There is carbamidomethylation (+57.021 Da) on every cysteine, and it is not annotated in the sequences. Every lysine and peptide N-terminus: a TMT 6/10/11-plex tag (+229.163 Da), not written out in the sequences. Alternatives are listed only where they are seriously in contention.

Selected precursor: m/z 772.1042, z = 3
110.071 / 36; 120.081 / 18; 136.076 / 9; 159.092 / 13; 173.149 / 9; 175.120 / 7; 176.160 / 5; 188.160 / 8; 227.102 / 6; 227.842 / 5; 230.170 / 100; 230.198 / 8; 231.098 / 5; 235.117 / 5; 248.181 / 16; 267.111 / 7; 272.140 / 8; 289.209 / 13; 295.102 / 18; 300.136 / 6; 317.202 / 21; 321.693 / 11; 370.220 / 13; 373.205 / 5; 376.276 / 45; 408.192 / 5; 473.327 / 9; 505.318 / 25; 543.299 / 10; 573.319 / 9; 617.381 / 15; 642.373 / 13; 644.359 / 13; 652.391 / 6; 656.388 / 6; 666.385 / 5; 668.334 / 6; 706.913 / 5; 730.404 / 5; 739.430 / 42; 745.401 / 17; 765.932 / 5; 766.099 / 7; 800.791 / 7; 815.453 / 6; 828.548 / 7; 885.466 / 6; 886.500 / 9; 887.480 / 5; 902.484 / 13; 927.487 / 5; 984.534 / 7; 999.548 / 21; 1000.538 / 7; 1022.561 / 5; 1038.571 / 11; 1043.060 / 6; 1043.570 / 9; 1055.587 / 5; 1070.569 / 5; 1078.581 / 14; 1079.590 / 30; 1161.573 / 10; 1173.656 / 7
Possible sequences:
1) SPELQAEAKSYFEK (prob. 99%)
Modifications: only the fixed ones | Elemental formula: C97[13C]12H171N20[15N]3O31 | Theoretical neutral mass: 2313.2825 Da | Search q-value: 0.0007 | Source protein: Apolipoprotein A-II (APOA2, P02652) | Protein positions: 54-67 | Species: Homo sapiens | Measured neutral mass: 2313.291 Da | Order not shown by the fragments: P2-E3, A8-K9
Annotation:
120.081 imm F
136.076 imm Y
230.170 cleaved tag
289.209 a1
317.202 b1
376.276 y1
505.318 y2
543.299 b3
652.391 y3
656.388 b4
706.913 b9^2
730.404 y8^2
765.932 y9^2
766.099 precursor-18^3
815.453 y4
885.466 y5-17
886.500 y11^2
902.484 y5
984.534 b7
999.548 y13^2

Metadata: The sample material stems from Homo sapiens. Sample conditions: material: vitreous humor. Enzymatic digestion was performed using trypsin. How were the spectra acquired? On Orbitrap Exploris 480, using HCD.